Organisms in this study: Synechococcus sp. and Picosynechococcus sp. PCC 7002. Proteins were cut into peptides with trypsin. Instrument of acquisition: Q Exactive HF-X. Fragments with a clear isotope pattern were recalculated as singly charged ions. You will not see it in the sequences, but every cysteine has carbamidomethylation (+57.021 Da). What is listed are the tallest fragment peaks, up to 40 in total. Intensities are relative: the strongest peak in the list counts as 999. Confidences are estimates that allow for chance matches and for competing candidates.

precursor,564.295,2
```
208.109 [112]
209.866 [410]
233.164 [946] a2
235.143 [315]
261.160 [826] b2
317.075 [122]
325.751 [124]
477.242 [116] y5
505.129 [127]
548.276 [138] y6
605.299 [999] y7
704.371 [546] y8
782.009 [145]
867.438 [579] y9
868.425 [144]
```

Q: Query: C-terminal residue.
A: Arginine, R.

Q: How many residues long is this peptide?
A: 11 residues.

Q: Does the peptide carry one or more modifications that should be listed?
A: No, none.

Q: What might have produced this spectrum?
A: LFYVGAGTSGR
Estimated confidence: 0.99

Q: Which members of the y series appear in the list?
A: y5, y6, y7, y8 and y9.

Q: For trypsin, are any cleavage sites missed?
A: The peptide contains none.

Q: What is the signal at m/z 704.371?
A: The peak at m/z 704.371 is y8: the last 8 residues (VGAGTSGR), charge 1+.

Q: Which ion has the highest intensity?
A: The ion y7 accounts for m/z 605.299: the last 7 residues (GAGTSGR), charge 1+.